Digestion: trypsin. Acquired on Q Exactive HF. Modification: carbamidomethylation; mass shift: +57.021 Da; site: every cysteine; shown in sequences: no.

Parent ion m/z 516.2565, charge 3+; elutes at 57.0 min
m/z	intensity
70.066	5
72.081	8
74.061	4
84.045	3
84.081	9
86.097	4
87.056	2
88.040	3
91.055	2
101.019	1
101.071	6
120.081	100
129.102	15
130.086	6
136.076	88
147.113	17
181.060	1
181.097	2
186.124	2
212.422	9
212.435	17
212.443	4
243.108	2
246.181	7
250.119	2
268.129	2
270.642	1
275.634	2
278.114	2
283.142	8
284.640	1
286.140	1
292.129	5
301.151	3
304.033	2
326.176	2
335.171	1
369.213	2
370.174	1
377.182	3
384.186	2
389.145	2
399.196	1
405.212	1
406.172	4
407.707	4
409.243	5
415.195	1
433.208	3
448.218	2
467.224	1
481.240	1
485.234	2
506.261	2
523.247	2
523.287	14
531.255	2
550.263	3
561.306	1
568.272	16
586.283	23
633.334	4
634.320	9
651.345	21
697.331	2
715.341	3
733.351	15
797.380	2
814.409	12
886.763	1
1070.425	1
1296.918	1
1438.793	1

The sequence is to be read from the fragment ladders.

The precursor has m/z 516.2565 and charge 3+, which gives a neutral mass of 1545.748 Da.

Series: y; read from: C-terminus; start: water plus a proton (19.018):
y1 147.113: +128.095 = K
y2 246.181: +99.068 = V
y3 409.243: +163.062 = Y
y4 523.287: +114.044 = N
y5 651.345: +128.058 = Q
y6 814.409: +163.064 = Y
Gap between the last y ion and the whole peptide (MH+): 732.35 = an unassigned stretch

b-ion ladder, read starting at the N-terminus, from a single proton (1.007):
b? 301.151: +300.144 = an unassigned stretch
b? 485.234: +184.083 = a mass that would fit P + S
b? 586.283: +101.049 = T
b? 733.351: +147.068 = F

The steps fix {300.144}{184.083}TFYQNYVK, where a mass stands for residues that they leave open.

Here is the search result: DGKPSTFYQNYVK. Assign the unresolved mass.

- DGK: calculated 300.143, observed 300.144
- PS: calculated 184.085, observed 184.083
Calculated mass 1545.746 Da; observed 1545.748 Da.

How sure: 99%
Peak identities:
120.081,imm F
136.076,imm Y
586.283,b6
651.345,y5
147.113,y1
568.272,b6-H2O
733.351,b7
129.102,y1-H2O
523.287,y4
814.409,y6
84.081,imm K-NH3
634.320,y5-NH3
72.081,imm V
283.142,b3-H2O
246.181,y2
130.086,y1-NH3
101.071,imm Q
409.243,y3
292.129,int(YQ)
70.066,imm P
74.061,y1 2+
407.707,y6 2+
406.172,int(YQN)
88.040,a1
433.208,int(PSTF)
84.045,imm Q-NH3
377.182,int(NYV)
715.341,b7-H2O
301.151,b3
485.234,b5
268.129,int(PST-H2O)
243.108,int(QN)
186.124,int(GK)
797.380,y6-NH3
278.114,int(NY)
87.056,imm N
250.119,int(NY-CO)
326.176,y5 2+
506.261,y4-NH3
523.247,y8-NH3 2+
481.240,y7 2+
467.224,b5-H2O
284.640,b6-H2O 2+
399.196,y6-NH3 2+
286.140,int(PST)